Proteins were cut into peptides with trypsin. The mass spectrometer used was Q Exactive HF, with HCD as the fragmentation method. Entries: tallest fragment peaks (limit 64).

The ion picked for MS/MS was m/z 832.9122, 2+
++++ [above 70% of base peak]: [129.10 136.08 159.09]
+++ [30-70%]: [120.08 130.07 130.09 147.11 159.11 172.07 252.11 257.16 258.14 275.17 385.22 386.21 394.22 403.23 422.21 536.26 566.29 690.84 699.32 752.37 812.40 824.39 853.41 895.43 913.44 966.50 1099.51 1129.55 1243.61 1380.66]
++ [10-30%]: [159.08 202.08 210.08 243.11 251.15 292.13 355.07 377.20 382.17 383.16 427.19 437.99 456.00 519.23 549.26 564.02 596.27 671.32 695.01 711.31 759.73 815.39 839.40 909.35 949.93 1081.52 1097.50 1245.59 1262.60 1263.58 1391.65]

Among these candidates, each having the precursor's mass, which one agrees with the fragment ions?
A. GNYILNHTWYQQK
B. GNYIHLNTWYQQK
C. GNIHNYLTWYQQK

Candidate C, GNIHNYLTWYQQK.

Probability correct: 0.99
Fragment matches:
m/z 147.11: y1 +K
m/z 275.17: y2 +Q
m/z 403.23: y3 +Q
m/z 566.29: y4 +Y
m/z 752.37: y5 +W
m/z 853.41: y6 +T
m/z 966.50: y7 +L
m/z 1129.55: y8 +Y
m/z 1243.61: y9 +N
m/z 1380.66: y10 +H
m/z 690.84: y10²⁺
m/z 172.07: b2 +GN
m/z 422.21: b4 +IH
m/z 536.26: b5 +N
m/z 699.32: b6 +Y
m/z 812.40: b7 +L
m/z 913.44: b8 +T
m/z 1099.51: b9 +W
m/z 1262.60: b10 +Y
m/z 129.10: y1-H2O
m/z 130.09: y1-NH3
m/z 258.14: y2-NH3
m/z 385.22: y3-H2O
m/z 386.21: y3-NH3
m/z 549.26: y4-NH3
m/z 519.23: b5-NH3
m/z 895.43: b8-H2O
m/z 1081.52: b9-H2O
m/z 1245.59: b10-NH3
m/z 257.16: a3
m/z 394.22: a4
m/z 671.32: a6
m/z 824.39: precursor-NH3²⁺
m/z 251.15: IH internal
m/z 252.11: HN internal
m/z 292.13: YQ internal
m/z 136.08: Imm-Y
m/z 159.09: Imm-W